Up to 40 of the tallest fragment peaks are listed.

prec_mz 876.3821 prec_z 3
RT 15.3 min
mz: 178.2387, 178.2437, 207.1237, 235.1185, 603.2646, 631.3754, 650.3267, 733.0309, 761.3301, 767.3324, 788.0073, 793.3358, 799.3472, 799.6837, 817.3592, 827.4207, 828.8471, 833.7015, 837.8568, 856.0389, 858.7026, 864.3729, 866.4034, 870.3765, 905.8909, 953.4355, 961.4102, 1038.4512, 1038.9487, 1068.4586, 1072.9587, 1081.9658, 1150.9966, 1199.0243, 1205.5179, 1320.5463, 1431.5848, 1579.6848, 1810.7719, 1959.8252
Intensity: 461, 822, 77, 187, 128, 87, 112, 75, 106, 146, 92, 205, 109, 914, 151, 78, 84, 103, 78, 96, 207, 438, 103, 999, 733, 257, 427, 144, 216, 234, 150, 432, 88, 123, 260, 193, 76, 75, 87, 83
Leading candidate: ETPHSHQPQHQDHDSSESGMLSR [99%]
Modified residues: none; Precursor error: +1.1 ppm; Intensity explained: 70%; Species: Homo sapiens; Precursor neutral mass: 2626.124 Da; Residues whose order the peaks leave open: E1-T2, H6-Q7, P8-Q9, H10-Q11, S16-E17, S18-R23
Assignments: prec-H2O(3+) = 870.3765 | y21(3+) = 799.6837 | y16(2+) = 905.8909 | y19(2+) = 1081.9658 | y17-NH3(2+) = 961.4102 | y11 = 1205.5179 | y9 = 953.4355 | y10 = 1068.4586 | y18(2+) M+1 = 1038.9487 | y14(2+) = 793.3358 | y12 = 1320.5463 | internal-PH = 235.1185 | b7 = 817.3592 | y19-H2O(2+) = 1072.9587 | y20(3+) = 767.3324 | y18(2+) = 1038.4512 | y11(2+) = 603.2646 | y21(2+) = 1199.0243 | y6 = 650.3267 | b7-H2O = 799.3472 | y8 = 866.4034 | y16 = 1810.7719 | b14-H2O(2+) = 828.8471 | b14(2+) = 837.8568 | internal-PH-CO = 207.1237 | y13-NH3 = 1431.5848

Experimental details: The material is from Homo sapiens. Experimental condition: material: post mortem brain cortex. The protein sample was treated with trypsin for digestion. Peptides were fragmented with HCD and the spectra were recorded on Orbitrap Fusion Lumos.